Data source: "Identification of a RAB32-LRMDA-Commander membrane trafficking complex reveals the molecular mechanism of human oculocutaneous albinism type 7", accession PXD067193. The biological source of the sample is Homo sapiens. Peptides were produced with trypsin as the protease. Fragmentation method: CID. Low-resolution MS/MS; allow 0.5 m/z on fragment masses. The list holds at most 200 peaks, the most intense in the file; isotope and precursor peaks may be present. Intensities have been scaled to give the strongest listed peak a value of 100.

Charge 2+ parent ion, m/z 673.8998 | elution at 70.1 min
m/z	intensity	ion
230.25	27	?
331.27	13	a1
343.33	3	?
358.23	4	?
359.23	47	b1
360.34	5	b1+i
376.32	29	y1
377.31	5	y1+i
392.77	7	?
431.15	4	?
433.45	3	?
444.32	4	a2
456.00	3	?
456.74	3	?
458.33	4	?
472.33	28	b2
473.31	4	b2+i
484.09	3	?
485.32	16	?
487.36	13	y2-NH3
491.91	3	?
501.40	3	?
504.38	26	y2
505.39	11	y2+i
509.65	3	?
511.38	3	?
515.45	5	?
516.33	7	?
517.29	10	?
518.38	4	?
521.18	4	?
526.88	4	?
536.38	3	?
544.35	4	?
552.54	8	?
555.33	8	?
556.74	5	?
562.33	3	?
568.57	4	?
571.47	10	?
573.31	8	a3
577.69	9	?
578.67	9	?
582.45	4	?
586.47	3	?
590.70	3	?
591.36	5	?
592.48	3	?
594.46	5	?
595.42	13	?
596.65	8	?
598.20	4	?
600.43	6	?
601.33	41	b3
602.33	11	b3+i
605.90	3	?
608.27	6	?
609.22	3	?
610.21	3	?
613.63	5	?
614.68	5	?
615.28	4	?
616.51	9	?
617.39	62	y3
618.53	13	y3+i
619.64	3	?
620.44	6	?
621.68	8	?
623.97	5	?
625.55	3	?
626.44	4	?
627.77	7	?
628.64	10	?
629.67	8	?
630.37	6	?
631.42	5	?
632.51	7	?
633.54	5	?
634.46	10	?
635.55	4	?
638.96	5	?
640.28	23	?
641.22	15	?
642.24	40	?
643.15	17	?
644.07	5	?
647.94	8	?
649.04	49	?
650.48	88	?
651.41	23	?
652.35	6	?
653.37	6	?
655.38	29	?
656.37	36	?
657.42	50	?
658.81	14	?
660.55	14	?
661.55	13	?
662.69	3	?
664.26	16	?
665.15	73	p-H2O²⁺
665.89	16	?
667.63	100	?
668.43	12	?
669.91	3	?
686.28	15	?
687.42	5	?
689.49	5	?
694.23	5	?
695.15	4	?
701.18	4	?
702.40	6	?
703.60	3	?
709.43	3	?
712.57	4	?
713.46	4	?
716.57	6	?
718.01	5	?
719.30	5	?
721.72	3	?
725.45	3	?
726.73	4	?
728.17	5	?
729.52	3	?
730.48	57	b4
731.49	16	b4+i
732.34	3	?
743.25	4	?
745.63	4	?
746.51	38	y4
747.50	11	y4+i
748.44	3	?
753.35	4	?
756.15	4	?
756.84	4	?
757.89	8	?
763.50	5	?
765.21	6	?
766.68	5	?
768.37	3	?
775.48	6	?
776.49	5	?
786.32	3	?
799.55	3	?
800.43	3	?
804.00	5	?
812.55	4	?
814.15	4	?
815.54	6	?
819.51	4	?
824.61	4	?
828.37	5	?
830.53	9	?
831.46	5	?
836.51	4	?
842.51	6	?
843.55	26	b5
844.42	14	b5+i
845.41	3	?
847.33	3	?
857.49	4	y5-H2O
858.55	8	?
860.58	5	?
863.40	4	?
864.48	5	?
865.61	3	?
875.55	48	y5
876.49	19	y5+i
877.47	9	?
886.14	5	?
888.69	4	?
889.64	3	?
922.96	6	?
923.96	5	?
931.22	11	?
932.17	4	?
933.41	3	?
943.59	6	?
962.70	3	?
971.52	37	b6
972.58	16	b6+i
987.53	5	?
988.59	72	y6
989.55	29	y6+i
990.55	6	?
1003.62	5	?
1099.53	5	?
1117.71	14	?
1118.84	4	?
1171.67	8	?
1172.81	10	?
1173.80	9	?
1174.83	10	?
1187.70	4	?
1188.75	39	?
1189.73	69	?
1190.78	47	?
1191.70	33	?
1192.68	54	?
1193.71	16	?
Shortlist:
* (+229.16)-EIEELQK(+229.16) - 0.98
Calculated monoisotopic mass: 1345.7859 Da; Precursor error: -0.6 ppm; Backbone bonds with an ion: 6 of 6; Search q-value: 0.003; Neutral mass: 1345.785 Da; Residues the ladder does not order: none